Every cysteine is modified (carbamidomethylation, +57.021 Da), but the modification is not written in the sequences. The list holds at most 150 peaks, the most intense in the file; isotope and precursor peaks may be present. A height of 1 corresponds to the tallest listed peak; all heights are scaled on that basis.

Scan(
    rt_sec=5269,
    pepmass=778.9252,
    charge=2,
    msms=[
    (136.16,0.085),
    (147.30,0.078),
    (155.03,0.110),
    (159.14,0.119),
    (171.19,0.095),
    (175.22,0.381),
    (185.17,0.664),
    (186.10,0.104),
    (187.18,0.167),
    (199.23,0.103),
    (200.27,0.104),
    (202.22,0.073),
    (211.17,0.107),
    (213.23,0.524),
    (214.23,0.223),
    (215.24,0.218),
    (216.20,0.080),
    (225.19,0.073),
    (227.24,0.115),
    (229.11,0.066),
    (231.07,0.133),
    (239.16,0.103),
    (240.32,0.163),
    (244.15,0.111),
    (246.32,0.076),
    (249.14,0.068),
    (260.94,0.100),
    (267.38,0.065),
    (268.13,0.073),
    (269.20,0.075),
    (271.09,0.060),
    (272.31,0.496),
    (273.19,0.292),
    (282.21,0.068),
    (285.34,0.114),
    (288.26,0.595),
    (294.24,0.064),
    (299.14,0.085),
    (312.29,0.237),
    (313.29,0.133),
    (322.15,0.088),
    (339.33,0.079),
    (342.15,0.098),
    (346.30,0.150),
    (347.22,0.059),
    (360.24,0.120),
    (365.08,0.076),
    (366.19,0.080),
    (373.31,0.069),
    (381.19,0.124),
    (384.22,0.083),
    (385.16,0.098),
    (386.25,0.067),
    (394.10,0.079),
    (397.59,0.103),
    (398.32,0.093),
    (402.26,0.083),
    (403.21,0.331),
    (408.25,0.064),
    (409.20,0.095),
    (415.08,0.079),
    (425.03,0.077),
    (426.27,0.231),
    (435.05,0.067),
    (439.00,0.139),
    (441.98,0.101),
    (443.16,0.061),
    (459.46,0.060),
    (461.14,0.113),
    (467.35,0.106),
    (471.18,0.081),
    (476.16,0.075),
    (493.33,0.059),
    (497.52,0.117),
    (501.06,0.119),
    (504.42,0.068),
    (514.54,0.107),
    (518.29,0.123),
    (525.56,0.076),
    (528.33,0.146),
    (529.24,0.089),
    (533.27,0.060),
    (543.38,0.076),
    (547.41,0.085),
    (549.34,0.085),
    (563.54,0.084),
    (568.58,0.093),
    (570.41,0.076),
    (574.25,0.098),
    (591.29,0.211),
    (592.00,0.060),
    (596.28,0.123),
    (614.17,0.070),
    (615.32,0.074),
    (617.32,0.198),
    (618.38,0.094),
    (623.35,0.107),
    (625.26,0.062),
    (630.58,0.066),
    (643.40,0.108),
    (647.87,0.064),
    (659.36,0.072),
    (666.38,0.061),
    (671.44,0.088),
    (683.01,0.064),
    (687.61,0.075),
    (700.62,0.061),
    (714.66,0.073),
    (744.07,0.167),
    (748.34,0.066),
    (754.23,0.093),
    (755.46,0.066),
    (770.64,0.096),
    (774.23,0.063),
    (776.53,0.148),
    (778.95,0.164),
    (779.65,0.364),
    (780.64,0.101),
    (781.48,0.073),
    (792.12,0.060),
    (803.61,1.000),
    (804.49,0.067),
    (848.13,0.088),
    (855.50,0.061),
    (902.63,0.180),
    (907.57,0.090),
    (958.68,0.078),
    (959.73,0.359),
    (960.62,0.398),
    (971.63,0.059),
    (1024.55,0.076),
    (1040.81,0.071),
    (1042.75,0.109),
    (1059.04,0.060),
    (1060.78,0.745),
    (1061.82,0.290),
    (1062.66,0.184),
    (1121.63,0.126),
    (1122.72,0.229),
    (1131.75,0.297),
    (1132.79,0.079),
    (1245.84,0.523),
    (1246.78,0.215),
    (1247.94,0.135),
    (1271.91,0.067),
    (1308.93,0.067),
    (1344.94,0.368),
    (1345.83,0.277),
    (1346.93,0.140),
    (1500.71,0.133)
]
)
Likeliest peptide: IVVNATGVWVDDIR [0.99]
Modifications: none
Formula: C70H113N19O21
Calculated mass: 1555.8358 Da
Error: +0.0 ppm
Explained intensity: 40%
Bond coverage: 12 of 13
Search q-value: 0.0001
Protein match: Glycerol-3-phosphate dehydrogenase (DR_1019, Q9RVK8)
Position in protein: 225-238
Species: Deinococcus radiodurans
Fragment ions: 159.14 [immonium W]; 175.22 [y1]; 185.17 [a2]; 213.23 [b2]; 288.26 [y2]; 294.24 [b3-18]; 312.29 [b3]; 398.32 [a4]; 403.21 [y3]; 408.25 [b4-18]; 409.20 [b4-17]; 426.27 [b4]; 497.52 [b5]; 518.29 [y4]; 570.41 [a6]; 617.32 [y5]; 618.38 [y5 M+1]; 803.61 [y6]; 804.49 [y6 M+1]; 902.63 [y7]; 959.73 [y8]; 1060.78 [y9]; 1061.82 [y9 M+1]; 1131.75 [y10]; 1132.79 [y10 M+1]; 1245.84 [y11]; 1246.78 [y11 M+1]; 1344.94 [y12]; 1345.83 [y12 M+1]

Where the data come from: Organism of origin: Deinococcus radiodurans R1 = ATCC 13939 = DSM 20539. Recorded for this sample: strain: R1 (ATCC 13939); material: whole-cell lysate; genotype: wild type; treatment: 8-oxoG-modified RNA bait; medium: TGY; time: harvested at OD600 0.8; extract: RNA affinity pull-down eluate. Proteolysis: trypsin. The experiment used HCD for fragmentation. Fragment m/z values are accurate only to about 0.5.